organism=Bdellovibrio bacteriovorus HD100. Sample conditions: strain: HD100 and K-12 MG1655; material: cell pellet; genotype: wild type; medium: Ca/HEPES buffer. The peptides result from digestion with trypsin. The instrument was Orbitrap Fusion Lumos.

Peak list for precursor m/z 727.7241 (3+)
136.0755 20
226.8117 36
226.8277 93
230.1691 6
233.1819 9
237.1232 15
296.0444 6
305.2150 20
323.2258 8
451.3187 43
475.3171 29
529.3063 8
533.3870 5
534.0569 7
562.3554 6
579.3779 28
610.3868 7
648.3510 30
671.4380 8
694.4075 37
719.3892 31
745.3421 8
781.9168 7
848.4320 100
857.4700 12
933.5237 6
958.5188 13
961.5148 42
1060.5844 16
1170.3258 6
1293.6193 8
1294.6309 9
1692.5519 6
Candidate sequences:
* (+304.21)-DLDAEIVYTYDQK(+304.21): near certain
PTMs: a TMTpro tag on the N-terminus and a TMTpro tag on K13; Precursor error: +0.3 ppm; Share of listed intensity explained: 59%; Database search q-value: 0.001; Neutral mass: 2180.150 Da; Order not fixed by the main ion series: D1-D3
Fragment assignments: imm Y = 136.0755, whole tag = 305.2150, y1 = 451.3187, y2-NH3 = 562.3554, y2 = 579.3779, b3 = 648.3510, y3 = 694.4075, b4 = 719.3892, b5 = 848.4320, y4 = 857.4700, a6 = 933.5237, y5 = 958.5188, b6 = 961.5148, b7 = 1060.5844